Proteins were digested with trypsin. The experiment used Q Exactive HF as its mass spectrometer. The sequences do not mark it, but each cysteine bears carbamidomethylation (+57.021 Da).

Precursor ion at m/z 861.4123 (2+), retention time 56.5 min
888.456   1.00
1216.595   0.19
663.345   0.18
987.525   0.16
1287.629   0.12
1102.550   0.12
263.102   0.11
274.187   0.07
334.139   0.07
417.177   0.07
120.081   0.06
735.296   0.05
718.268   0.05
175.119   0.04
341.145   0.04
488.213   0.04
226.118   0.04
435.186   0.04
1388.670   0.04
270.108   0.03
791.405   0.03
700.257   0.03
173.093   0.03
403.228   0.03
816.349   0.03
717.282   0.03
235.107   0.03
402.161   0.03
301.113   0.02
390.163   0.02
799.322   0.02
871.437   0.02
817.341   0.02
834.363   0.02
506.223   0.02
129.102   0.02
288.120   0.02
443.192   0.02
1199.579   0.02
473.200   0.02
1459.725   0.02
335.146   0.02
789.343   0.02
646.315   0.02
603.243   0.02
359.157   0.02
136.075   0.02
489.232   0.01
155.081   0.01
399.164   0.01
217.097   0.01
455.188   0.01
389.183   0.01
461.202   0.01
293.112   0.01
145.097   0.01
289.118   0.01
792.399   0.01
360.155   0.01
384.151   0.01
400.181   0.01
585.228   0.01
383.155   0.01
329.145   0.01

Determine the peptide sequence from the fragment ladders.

The precursor appears at m/z 861.4123 with charge 2+; its neutral mass is 1720.810 Da.

The y-ion series, read from the C-terminus, with a start of 19.018 (water plus a proton):
y1 175.119: +156.101 = R
y2 274.187: +99.068 = V
y3 403.228: +129.041 = E
y5 663.345: +260.117 = perhaps L/I + M(+15.99), or P + Y (order unknown)
y6 791.405: +128.060 = Q
y7 888.456: +97.051 = P
y8 987.525: +99.069 = V
y9 1102.550: +115.025 = D
y10 1216.595: +114.045 = N
y11 1287.629: +71.034 = A
y12 1388.670: +101.041 = T
y13 1459.725: +71.055 = A
From: last y ion; to: whole peptide (MH+); difference: 262.09 = perhaps D + F, or M + M (order unknown)

Beginning at a proton (1.007), read the b ions from the N-terminus:
b2 263.102: +262.095 = perhaps D + F, or M + M (order unknown)
b3 334.139: +71.037 = A
b4 435.186: +101.047 = T
b5 506.223: +71.037 = A
b7 735.296: +229.073 = perhaps D + N (order unknown)
b8 834.363: +99.067 = V

Together the steps give [262.095 Da]ATANDVPQ[260.117 Da]EVR, with each open stretch written as its mass.

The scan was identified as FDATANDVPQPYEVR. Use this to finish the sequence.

262.095 = FD (calculated 262.095)
260.117 = PY (calculated 260.116)
Whole peptide: calculated 1720.806 Da, measured 1720.810.

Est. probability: 99%
Fragment annotation:
* 120.081 = Imm-F
* 136.075 = Imm-Y
* 145.097 = int(AT-CO)
* 155.081 = int(AT-H2O)
* 173.093 = int(AT)
* 175.119 = y1
* 226.118 = int(PQ)
* 235.107 = a2
* 263.102 = b2
* 270.108 = int(DAT-H2O)
* 274.187 = y2
* 288.120 = int(DAT)
* 293.112 = int(YE)
* 301.113 = int(AND)
* 329.145 = int(NDV)
* 334.139 = b3
* 359.157 = int(DATA)
* 389.183 = int(QPY)
* 390.163 = int(PYE)
* 400.181 = int(ANDV)
* 402.161 = int(TAND)
* 403.228 = y3
* 417.177 = b4-H2O
* 435.186 = b4
* 488.213 = b5-H2O
* 489.232 = int(PYEV)
* 506.223 = b5
* 603.243 = b6-NH3
* 646.315 = y5-NH3
* 663.345 = y5
* 717.282 = b7-H2O
* 718.268 = b7-NH3
* 735.296 = b7
* 791.405 = y6
* 816.349 = b8-H2O
* 817.341 = b8-NH3
* 834.363 = b8
* 871.437 = y7-NH3
* 888.456 = y7
* 987.525 = y8
* 1102.550 = y9
* 1199.579 = y10-NH3
* 1216.595 = y10
* 1287.629 = y11
* 1388.670 = y12
* 1459.725 = y13